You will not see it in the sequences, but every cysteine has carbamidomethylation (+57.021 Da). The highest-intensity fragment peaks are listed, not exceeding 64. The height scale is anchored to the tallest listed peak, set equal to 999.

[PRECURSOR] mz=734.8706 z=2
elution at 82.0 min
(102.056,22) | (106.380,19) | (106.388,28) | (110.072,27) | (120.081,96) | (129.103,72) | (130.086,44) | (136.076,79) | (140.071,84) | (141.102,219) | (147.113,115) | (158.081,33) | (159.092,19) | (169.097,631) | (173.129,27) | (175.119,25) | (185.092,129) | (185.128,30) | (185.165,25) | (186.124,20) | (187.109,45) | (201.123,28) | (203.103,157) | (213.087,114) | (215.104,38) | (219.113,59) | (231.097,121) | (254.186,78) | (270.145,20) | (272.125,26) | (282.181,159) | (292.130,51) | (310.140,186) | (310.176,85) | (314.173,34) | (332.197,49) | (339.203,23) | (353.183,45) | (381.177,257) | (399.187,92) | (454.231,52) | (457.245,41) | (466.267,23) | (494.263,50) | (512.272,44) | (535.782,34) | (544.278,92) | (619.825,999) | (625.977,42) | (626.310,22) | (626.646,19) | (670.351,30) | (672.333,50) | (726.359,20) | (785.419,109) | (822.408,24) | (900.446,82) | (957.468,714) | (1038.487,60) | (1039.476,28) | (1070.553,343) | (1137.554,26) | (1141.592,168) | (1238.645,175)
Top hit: ETPAIGDLQSFYK (confidence 0.99)
Modified residues: none; Chemical formula: C67H101N15O22; Theoretical neutral mass: 1467.7246 Da; Precursor mass error: +1.4 ppm; Cleavages seen: 12 of 12; Protein: Probable arginine--tRNA ligase, cytoplasmic (WBGene00109464, A0A454XR76); Taxon: Pristionchus pacificus; Precursor neutral mass: 1467.727 Da; Order not shown by the fragments: none
Matched peaks: y11++ 619.825, y8 957.468, internal-PA 169.097, y9 1070.553, b4-H2O 381.177, internal-PA-CO 141.102, b3-H2O 310.140, y11 1238.645, y10 1141.592, internal-PAI 282.181, a2 203.103, b2 231.097, y1 147.113, b2-H2O 213.087, y6 785.419, immonium F 120.081, y4 544.278, b4 399.187, y2 310.176, y7 900.446, immonium Y 136.076, y1-H2O 129.103, internal-PAIGD 454.231, y5 672.333, b5-H2O 494.263, b5 512.272, y1-NH3 130.086, y3 457.245, y9++ 535.782, internal-AI 185.128, y12++ 670.351, internal-PAIG 339.203, a1 102.056, internal-TPA 270.145, precursor-NH3++ 726.359

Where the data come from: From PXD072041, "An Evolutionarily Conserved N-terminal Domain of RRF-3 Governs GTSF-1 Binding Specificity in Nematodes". Organisms in this study: Caenorhabditis briggsae and Pristionchus pacificus. Digestion: trypsin. The instrument was Q Exactive Plus, and the fragmentation method was HCD.